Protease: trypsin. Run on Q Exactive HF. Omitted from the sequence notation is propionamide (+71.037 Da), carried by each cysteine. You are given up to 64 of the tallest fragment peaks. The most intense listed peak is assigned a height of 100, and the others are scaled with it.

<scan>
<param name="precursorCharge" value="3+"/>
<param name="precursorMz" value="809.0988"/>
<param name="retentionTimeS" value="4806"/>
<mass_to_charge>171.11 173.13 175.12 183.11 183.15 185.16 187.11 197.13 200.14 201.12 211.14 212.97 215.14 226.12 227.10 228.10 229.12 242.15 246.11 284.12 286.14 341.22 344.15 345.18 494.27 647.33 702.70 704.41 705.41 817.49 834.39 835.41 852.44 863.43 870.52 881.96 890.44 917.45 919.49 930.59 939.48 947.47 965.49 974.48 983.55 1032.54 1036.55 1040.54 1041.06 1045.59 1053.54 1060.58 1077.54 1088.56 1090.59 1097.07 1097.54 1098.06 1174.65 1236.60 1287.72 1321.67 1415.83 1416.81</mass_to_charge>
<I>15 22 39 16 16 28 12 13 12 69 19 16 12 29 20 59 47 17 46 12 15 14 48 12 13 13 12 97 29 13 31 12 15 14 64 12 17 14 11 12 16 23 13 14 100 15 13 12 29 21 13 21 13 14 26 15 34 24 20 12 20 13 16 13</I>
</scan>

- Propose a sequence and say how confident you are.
  SSAVDPEPQVKLEDILPLAFTR
Probability correct: 90%

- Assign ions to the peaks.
  internal AV 171.11
y1 175.12
internal LP-CO 183.15
internal DI-CO 201.12
internal LP 211.14
internal PQ 226.12
internal PE 227.10
b3-H2O 228.10
internal DI 229.12
b3 246.11
internal AVD 286.14
b4 345.18
y4 494.27
y6 704.41
y7 817.49
b16-H2O²⁺ 852.44
y15²⁺ 870.52
y8 930.59
y17²⁺ 983.55
y18-NH3²⁺ 1032.54
y18²⁺ 1041.06
y9 1045.59
y19²⁺ 1090.59
y10 1174.65
y11 1287.72
y12 1415.83

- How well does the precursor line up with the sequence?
  theoretical_mz=809.1040; error=-6.4 ppm.

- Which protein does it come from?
  Heterochromatin protein 1-binding protein 3 (HP1BP3, Q08DU9), residues 248 to 269.

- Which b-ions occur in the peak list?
  b3 and b4.